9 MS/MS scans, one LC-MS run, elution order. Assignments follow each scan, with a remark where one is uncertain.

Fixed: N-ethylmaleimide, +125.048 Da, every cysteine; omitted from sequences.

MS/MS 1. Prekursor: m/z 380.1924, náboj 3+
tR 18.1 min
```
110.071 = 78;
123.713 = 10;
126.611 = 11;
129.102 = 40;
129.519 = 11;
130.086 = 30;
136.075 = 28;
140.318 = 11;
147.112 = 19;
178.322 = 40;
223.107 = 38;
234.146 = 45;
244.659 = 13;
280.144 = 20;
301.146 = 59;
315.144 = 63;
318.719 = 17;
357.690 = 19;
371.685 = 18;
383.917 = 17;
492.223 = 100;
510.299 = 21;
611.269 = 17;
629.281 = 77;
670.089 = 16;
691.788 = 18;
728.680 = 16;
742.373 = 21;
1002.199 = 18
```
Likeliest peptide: RYGDHLYSK (strong, 90%)
Mass error: -1.2 ppm; Share of listed intensity explained: 62%; Precursor neutral mass: 1137.555 Da
Marked peaks:
110.071 → Imm-H
129.102 → y1-H2O
130.086 → y1-NH3
136.075 → Imm-Y
147.112 → y1
234.146 → y2
315.144 → b5++
371.685 → b6++
492.223 → b4
510.299 → y4
611.269 → b5-H2O
629.281 → b5
742.373 → b6

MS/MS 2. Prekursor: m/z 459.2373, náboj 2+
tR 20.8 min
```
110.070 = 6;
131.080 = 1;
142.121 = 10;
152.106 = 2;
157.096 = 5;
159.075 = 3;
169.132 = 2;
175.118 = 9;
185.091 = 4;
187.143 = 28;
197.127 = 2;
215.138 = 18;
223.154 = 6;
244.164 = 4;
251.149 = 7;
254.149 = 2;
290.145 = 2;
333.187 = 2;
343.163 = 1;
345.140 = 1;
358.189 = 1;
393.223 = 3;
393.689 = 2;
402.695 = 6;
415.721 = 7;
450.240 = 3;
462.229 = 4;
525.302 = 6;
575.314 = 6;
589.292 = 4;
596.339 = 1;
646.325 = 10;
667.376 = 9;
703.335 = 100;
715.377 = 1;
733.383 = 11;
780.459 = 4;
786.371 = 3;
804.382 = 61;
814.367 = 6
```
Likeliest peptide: ITGGEGIDR (strong, 95%)
Mass error: -1.5 ppm; Share of listed intensity explained: 68%; Precursor neutral mass: 916.460 Da
Marked peaks:
131.080 → int(TG-CO)
159.075 → int(TG)
175.118 → y1
187.143 → a2
197.127 → b2-H2O
215.138 → b2
244.164 → a3
254.149 → b3-H2O
290.145 → y2
343.163 → y7-H2O++
345.140 → int(TGGE)
393.689 → y8-H2O++
402.695 → y8++
589.292 → y5
703.335 → y7
786.371 → y8-H2O
804.382 → y8
Likely co-fragmented peptide: HLAAPPSPK (2+, m/z 459.26): b2 251.149, b4 393.223, y5 525.302, y6 596.339, y7 667.376, y8 780.459

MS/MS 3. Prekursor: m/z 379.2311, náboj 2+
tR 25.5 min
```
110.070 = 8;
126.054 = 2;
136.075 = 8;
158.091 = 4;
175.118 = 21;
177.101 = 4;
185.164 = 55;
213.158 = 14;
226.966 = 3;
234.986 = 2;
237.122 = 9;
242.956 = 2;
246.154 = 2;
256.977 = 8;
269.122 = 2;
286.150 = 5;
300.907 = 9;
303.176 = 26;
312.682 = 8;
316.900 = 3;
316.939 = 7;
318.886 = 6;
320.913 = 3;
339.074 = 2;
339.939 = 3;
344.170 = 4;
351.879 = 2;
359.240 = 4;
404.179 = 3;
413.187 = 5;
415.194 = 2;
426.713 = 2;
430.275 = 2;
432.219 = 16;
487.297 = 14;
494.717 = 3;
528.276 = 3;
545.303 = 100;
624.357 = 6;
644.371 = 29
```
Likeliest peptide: LVLEAGR (strong, 85%)
Mass error: -2.3 ppm; Share of listed intensity explained: 67%; Precursor neutral mass: 756.448 Da
Marked peaks:
158.091 → y1-NH3
175.118 → y1
185.164 → a2
213.158 → b2
286.150 → y3-NH3
303.176 → y3
415.194 → y4-NH3
432.219 → y4
528.276 → y5-NH3
545.303 → y5
644.371 → y6

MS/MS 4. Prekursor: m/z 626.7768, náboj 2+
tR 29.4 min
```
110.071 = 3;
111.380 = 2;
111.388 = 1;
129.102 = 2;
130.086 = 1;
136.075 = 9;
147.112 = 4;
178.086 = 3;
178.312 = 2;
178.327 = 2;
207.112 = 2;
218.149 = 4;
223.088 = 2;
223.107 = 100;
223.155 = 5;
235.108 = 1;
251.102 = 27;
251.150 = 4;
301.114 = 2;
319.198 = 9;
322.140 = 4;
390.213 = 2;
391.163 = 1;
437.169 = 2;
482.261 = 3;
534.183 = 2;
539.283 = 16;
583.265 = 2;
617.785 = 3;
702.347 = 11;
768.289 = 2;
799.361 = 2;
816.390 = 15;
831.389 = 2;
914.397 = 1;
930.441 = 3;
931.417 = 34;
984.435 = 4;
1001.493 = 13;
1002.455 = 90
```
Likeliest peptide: no peptide assigned
Precursor neutral mass: 1251.539 Da

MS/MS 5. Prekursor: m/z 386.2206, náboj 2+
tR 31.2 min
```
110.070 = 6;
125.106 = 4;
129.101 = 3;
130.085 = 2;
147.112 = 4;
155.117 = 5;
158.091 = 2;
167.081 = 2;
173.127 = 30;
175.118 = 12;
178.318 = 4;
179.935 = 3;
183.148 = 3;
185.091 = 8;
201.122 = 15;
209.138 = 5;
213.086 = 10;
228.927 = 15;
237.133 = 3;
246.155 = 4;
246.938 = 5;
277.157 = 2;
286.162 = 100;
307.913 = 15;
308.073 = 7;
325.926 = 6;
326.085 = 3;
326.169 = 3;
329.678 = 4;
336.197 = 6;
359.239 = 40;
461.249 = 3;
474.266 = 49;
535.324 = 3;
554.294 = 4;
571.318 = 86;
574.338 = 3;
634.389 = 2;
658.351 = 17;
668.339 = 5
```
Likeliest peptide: LSPDLAR (strong, 95%)
Mass error: -2.6 ppm; Share of listed intensity explained: 77%; Precursor neutral mass: 770.427 Da
Marked peaks:
158.091 → y1-NH3
167.081 → int(SP-H2O)
173.127 → a2
175.118 → y1
185.091 → int(SP)
201.122 → b2
213.086 → int(PD)
246.155 → y2
277.157 → y5-H2O++
286.162 → y5++
326.169 → int(PDL)
329.678 → y6++
359.239 → y3
474.266 → y4
554.294 → y5-NH3
571.318 → y5
658.351 → y6

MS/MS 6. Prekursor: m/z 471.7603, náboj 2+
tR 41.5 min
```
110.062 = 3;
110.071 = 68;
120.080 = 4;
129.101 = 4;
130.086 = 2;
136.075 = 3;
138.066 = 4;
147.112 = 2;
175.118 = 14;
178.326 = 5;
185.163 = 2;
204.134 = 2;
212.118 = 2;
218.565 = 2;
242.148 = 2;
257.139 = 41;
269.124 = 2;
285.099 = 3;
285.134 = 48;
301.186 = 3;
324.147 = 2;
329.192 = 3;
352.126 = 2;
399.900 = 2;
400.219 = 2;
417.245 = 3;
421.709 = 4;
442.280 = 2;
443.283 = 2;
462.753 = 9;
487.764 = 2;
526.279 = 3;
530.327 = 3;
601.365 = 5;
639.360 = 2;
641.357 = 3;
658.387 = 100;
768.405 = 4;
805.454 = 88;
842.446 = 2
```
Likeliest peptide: HFGALLER (very strong, 98%)
Mass error: -2.4 ppm; Share of listed intensity explained: 88%; Precursor neutral mass: 941.506 Da
Marked peaks:
110.071 → Imm-H
120.080 → Imm-F
175.118 → y1
242.148 → int(GAL)
257.139 → a2
285.134 → b2
301.186 → y5++
324.147 → b3-H2O
400.219 → y3-NH3
417.245 → y3
462.753 → p-H2O++
526.279 → b5
530.327 → y4
601.365 → y5
639.360 → b6
641.357 → y6-NH3
658.387 → y6
768.405 → b7
805.454 → y7

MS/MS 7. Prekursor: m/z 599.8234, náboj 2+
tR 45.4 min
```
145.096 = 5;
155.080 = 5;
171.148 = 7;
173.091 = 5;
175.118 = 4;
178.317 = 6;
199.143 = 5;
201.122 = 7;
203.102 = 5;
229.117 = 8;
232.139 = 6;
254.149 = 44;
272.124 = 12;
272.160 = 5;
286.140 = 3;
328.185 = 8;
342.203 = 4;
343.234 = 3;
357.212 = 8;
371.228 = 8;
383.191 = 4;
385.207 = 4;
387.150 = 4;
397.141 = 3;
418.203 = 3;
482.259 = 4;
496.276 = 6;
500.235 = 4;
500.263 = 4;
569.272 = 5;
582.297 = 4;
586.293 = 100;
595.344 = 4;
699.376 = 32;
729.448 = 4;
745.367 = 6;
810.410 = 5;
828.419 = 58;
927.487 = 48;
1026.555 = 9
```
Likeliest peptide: ATVVELPAGEGR (strong, 95%); or ATVVELPEGAGR (very weak, 5%)
Mass error: -2.6 ppm; Share of listed intensity explained: 84%; Precursor neutral mass: 1197.632 Da
Marked peaks (top candidate):
145.096 → a2
155.080 → b2-H2O
171.148 → int(VV-CO)
173.091 → b2
175.118 → y1
199.143 → int(VV)
201.122 → int(TV)
229.117 → int(VE)
232.139 → y2
254.149 → b3-H2O
272.160 → b3
328.185 → int(VVE)
342.203 → int(VEL)
343.234 → a4
371.228 → b4
418.203 → y4
482.259 → b5-H2O
569.272 → y6-NH3
586.293 → y6
595.344 → b6-H2O
699.376 → y7
810.410 → y8-H2O
828.419 → y8
927.487 → y9
1026.555 → y10

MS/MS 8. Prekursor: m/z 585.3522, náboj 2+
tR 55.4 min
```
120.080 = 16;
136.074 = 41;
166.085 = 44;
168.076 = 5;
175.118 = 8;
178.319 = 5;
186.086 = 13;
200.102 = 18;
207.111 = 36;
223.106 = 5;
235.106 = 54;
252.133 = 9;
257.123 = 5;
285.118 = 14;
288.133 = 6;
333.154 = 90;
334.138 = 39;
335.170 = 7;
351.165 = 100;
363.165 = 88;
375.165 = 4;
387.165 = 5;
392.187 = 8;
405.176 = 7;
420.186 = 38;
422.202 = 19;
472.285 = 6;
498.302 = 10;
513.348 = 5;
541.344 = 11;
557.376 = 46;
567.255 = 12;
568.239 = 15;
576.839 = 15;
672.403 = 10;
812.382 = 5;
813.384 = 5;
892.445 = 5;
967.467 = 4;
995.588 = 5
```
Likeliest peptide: no peptide assigned
Precursor neutral mass: 1168.690 Da

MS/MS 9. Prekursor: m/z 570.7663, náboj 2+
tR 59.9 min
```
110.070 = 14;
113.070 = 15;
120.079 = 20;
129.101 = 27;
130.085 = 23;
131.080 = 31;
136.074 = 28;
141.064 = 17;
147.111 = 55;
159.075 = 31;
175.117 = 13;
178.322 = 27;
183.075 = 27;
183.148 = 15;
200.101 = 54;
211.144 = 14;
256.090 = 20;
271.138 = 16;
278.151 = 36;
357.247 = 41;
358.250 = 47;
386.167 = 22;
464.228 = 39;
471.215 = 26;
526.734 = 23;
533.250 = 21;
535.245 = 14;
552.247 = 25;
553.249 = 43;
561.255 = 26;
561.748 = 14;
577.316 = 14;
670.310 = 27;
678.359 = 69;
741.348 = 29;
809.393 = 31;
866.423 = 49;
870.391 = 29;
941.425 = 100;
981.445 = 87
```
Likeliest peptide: GTDGMTIWMK at M+1 (strong, 90%)
Share of listed intensity explained: 45%; Precursor neutral mass: 1139.518 Da (M+1 peak)
Marked peaks:
129.101 → y1-H2O
130.085 → y1-NH3
131.080 → a2
141.064 → b2-H2O
147.111 → y1
159.075 → b2
256.090 → b3-H2O
278.151 → y2
464.228 → y3
561.255 → p-H2O++
561.748 → p-NH3++
577.316 → y4
678.359 → y5
809.393 → y6
866.423 → y7
981.445 → y8

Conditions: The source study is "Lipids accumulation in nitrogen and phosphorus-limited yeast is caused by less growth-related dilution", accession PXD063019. The study's record names Yarrowia lipolytica and Rhodotorula toruloides. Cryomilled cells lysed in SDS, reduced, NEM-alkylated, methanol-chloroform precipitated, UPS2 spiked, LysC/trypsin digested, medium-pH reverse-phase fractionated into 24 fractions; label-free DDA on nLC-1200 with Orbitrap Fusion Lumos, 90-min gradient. Recorded for this sample: strain: IFO0880; material: cells; method: label-free data-dependent acquisition, Orbitrap Fusion Lumos. The digest was prepared with trypsin. Fragmentation used: HCD.